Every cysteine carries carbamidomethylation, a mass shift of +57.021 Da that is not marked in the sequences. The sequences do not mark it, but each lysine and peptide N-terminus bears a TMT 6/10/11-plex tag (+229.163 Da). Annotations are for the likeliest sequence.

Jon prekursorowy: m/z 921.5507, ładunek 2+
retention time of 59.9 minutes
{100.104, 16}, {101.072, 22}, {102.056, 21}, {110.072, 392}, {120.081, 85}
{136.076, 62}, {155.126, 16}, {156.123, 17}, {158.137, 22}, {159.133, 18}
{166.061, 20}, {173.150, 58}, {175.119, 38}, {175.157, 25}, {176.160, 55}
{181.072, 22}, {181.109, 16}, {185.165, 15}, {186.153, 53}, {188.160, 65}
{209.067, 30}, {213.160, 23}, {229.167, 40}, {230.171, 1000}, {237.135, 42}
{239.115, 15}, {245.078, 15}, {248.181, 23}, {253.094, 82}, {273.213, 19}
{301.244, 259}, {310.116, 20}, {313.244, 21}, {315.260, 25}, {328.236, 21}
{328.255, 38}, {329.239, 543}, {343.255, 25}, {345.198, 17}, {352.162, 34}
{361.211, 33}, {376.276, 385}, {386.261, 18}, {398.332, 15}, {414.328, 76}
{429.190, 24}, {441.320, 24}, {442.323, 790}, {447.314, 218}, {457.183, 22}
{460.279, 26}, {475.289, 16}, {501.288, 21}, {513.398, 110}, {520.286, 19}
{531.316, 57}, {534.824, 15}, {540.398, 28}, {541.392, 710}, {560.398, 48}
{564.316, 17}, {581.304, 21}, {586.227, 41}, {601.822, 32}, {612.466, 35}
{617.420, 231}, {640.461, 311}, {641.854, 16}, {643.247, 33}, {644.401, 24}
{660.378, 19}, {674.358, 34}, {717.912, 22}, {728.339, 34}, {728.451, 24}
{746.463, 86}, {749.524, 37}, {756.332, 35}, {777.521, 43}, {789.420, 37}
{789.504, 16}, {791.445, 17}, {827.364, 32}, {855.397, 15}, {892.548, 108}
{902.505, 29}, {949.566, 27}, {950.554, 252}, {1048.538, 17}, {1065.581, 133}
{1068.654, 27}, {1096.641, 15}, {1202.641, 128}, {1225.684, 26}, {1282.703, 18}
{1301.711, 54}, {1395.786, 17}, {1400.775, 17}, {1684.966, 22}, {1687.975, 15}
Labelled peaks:
mz,ion
102.056,immonium E
110.072,immonium H
120.081,immonium F
185.165,internal-LV-CO
213.160,internal-LV
230.171,whole tag
237.135,internal-VH
253.094,internal-HD
301.244,a1+
310.116,internal-HDG
329.239,b1+
352.162,internal-VHD
376.276,y1+
414.328,a2+
442.323,b2+
447.314,y2+
457.183,internal-HDGF
475.289,b7++
513.398,a3+
541.392,b3+
560.398,y3+
601.822,y9++
612.466,a4+
617.420,y4+
640.461,b4+
641.854,b10++
728.451,y5-H2O+
746.463,y5+
749.524,a5+
777.521,b5+
892.548,b6+
949.566,b7+
950.554,y7+
1065.581,y8+
1096.641,b8+
1202.641,y9+
1225.684,b9+
1282.703,b10+
1301.711,y10+
1395.786,b11+
1400.775,y11+
Proposed peptides: {"VLVVHDGFEGLAK": 0.99}
Modifications: only the fixed ones
Elemental formula: C80[13C]8H142N18[15N]2O22
Theoretical neutral mass: 1841.0817 Da
Error: +2.8 ppm
Explained intensity: 80%
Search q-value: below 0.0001
Taxon: Mus musculus
Measured neutral mass: 1841.087 Da
Residues the ladder does not order: none

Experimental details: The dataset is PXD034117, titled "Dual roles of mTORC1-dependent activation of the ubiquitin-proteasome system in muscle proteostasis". The sample is from Mus musculus. Sample conditions: material: skeletal muscle. The sample was digested using trypsin. Instrument | Q Exactive HF.